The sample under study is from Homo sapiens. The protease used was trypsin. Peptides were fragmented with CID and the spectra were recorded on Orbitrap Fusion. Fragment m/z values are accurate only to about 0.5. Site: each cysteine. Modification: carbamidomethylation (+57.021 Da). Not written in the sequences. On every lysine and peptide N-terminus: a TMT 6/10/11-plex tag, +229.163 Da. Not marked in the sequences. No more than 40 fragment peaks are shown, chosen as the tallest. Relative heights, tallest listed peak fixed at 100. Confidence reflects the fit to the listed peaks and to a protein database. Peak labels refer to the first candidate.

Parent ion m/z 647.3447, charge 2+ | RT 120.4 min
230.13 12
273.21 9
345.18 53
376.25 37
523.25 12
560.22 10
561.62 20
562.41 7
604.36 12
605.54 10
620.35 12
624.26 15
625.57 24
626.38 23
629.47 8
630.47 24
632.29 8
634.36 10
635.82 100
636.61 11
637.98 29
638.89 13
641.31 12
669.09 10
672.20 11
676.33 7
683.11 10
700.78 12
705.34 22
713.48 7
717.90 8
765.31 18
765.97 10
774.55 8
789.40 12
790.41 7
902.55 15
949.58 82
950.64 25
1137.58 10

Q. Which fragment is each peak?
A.
ion	m/z
y_5	604.36
y_6	705.34
y_8	949.58
b_1	345.18
b_5	789.40
b_6	902.55
b_5 isotope	790.41
y_8 isotope	950.64

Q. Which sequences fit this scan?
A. DPFTVICGR, probability 0.99

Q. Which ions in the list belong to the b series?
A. b1, b5 and b6.

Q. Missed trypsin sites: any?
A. No.

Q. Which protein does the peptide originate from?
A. Rho guanine nucleotide exchange factor 40 (ARHGEF40, Q8TER5), residues 1276 to 1284.